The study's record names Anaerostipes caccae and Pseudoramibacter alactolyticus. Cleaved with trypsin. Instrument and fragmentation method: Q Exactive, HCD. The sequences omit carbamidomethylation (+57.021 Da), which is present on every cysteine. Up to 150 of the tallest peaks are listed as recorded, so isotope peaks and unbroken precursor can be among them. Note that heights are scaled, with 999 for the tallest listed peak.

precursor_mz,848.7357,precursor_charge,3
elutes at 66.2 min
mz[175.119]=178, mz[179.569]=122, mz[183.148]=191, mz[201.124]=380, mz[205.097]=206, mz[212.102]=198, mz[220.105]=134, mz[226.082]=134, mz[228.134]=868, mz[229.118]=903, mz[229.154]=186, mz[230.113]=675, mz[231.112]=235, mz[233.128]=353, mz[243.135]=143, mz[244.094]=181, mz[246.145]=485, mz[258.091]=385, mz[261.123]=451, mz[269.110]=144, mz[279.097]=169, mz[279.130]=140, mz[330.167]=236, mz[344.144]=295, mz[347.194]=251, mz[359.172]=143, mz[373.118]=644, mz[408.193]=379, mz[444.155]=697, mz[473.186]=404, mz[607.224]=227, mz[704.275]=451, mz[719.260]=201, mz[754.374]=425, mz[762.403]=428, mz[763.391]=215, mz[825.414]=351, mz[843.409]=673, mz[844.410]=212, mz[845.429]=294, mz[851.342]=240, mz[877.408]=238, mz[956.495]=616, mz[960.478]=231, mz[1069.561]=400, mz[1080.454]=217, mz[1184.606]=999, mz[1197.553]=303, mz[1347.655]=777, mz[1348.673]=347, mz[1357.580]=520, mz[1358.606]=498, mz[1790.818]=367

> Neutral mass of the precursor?
Taking the proton mass 1.00728 off the m/z and then multiplying by 3 gives 2543.185 Da.

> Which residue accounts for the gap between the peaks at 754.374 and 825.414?
gap=71.040; residue=alanine (A); residue mass=71.037

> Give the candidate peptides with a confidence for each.
1. LDDELKELLDYPCDAPYFTQV | almost certain

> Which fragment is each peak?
{"246.145": "y2", "347.194": "y3", "754.374": "y6", "825.414": "y7", "229.118": "b2", "344.144": "b3", "473.186": "b4", "843.409": "b7", "956.495": "b8", "1069.561": "b9", "1184.606": "b10", "1347.655": "b11", "1790.818": "b15", "228.134": "y2-H2O", "330.167": "y3-NH3", "201.124": "a2", "212.102": "internal TQ-H2O", "230.113": "internal TQ", "233.128": "internal YP-CO", "243.135": "internal EL", "258.091": "internal PC", "261.123": "internal YP", "279.097": "internal DY", "373.118": "internal PCD", "408.193": "internal PYF", "444.155": "internal PCDA", "704.275": "internal PCDAPY", "844.410": "b7 isotope"}

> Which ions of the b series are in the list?
b2, b3, b4, b7, b8, b9, b10, b11 and b15.

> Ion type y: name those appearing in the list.
y2, y3, y6 and y7.